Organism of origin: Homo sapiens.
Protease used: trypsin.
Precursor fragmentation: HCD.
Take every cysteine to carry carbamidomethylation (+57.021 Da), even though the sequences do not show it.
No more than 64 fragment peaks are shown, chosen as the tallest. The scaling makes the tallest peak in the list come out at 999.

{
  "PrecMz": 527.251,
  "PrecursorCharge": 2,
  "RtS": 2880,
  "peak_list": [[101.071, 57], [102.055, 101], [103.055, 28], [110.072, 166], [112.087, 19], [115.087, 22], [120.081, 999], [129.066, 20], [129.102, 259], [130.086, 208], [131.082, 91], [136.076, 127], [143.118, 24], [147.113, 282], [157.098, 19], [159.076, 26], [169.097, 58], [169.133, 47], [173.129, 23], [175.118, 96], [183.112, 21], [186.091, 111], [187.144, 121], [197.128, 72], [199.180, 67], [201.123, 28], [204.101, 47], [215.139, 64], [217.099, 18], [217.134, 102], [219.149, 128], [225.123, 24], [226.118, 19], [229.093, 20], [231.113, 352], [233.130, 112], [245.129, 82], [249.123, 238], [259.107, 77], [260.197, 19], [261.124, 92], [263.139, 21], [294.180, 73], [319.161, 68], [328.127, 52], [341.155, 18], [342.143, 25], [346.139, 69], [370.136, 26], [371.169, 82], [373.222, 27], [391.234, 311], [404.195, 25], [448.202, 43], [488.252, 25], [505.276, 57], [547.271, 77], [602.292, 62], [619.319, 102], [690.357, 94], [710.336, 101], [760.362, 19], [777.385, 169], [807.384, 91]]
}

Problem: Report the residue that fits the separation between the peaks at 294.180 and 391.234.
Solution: The gap comes to 97.054. The residue that fits is proline (P), residue mass 97.053.

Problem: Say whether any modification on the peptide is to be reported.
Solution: No, none to report.

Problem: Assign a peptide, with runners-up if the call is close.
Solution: EFSANNPFK
Match confidence: fairly high, 90%

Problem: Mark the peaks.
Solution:
- y1 +K, 147.113
- y2 +F, 294.180
- y3 +P, 391.234
- y4 +N, 505.276
- y5 +N, 619.319
- y6 +A, 690.357
- y7 +S, 777.385
- y1-H2O, 129.102
- y1-NH3, 130.086
- y3-H2O, 373.222
- y4-NH3, 488.252
- y5-NH3, 602.292
- y7-NH3, 760.362
- b2-H2O, 259.107
- b3-H2O, 346.139
- a1, 102.055
- a2, 249.123
- internal SA-CO, 131.082
- internal SA, 159.076
- internal PF-CO, 217.134
- internal NN, 229.093
- internal PF, 245.129
- imm F, 120.081